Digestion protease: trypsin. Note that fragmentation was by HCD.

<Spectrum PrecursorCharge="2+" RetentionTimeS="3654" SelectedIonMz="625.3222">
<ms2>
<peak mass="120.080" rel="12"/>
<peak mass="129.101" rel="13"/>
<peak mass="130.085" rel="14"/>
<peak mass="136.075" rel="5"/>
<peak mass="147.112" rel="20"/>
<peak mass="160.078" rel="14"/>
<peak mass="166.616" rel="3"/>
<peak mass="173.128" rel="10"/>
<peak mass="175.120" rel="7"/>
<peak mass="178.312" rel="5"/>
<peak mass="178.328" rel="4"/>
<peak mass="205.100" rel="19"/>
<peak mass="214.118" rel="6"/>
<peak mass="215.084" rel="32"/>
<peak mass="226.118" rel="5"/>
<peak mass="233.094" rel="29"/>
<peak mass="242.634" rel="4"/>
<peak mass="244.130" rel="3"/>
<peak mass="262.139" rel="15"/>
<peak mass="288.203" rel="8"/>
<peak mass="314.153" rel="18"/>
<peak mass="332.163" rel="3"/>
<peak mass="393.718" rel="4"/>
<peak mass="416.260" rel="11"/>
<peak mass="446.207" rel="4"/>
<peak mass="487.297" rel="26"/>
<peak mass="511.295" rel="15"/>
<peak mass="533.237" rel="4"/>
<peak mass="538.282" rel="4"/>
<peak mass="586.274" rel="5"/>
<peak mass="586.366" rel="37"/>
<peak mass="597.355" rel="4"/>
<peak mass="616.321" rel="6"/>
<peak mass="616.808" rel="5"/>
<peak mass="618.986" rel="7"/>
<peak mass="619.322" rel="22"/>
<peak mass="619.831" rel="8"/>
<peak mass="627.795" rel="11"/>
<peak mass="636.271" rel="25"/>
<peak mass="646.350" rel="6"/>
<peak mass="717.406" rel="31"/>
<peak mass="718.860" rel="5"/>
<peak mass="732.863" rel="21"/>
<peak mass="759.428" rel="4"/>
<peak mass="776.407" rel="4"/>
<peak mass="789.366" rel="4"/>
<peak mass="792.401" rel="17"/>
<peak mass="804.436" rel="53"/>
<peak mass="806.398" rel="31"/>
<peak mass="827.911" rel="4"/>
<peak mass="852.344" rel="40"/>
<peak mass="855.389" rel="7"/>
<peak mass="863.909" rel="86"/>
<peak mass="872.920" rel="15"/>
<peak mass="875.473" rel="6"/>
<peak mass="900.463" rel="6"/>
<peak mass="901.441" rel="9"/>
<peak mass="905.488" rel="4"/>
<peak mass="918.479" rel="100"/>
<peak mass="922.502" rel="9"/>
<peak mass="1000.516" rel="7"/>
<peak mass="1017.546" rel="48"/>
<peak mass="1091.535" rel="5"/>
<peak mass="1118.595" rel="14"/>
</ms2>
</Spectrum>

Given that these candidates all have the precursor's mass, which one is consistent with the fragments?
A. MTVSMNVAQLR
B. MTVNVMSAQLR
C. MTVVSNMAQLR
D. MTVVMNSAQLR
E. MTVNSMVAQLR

It is E, MTVNSMVAQLR.

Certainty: firm, 99%
Annotation: 175.120: y1; 205.100: a2; 214.118: int VN; 215.084: b2-18; 233.094: b2; 288.203: y2; 314.153: b3-18; 332.163: b3; 393.718: y7-18(2+); 416.260: y3; 446.207: b4; 487.297: y4; 533.237: b5; 586.366: y5; 616.321: parent-18(2+); 616.808: parent-17(2+); 717.406: y6; 804.436: y7; 900.463: y8-18; 918.479: y8; 1000.516: y9-17; 1017.546: y9; 1118.595: y10